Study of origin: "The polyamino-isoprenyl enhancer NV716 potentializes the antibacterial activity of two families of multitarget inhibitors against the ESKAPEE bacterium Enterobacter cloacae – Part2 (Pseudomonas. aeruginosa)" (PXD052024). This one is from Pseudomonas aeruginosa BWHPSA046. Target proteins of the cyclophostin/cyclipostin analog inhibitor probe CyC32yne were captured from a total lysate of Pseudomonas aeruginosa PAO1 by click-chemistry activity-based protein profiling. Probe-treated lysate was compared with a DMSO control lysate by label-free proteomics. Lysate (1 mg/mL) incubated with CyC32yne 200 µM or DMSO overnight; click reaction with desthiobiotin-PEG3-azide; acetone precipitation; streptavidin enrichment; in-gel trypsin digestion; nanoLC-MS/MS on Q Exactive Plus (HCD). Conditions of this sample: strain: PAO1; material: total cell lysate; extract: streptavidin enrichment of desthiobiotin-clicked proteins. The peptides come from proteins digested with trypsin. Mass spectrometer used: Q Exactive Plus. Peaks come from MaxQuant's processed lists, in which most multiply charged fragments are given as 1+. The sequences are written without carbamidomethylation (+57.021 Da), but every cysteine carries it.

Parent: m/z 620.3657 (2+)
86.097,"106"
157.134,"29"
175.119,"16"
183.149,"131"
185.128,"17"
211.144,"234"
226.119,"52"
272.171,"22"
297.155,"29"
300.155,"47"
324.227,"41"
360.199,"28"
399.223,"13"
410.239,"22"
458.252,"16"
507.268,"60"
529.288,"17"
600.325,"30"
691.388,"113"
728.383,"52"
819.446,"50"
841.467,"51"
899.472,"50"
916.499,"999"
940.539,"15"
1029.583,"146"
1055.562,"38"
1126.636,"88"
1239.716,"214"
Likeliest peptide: IPLPQAIFGAGR
Probability: 0.99
Other candidates: none in contention
Modified residues: none; Chemical formula: C58H94N16O14; Calculated mass: 1238.7135 Da; Matched intensity: 89%; Bonds covered: 8 of 11; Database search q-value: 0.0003
What each peak is: 175.119 is y1; 360.199 is y4; 507.268 is y5; 691.388 is y7; 819.446 is y8; 916.499 is y9; 1029.583 is y10; 1126.636 is y11; 211.144 is b2; 324.227 is b3; 899.472 is y9-NH3; 183.149 is a2; 1239.716 is precursor; 157.134 is internal AI-CO; 185.128 is internal AI; 226.119 is internal PQ; 297.155 is internal PQA; 410.239 is internal LPQA; 86.097 is imm(L/I)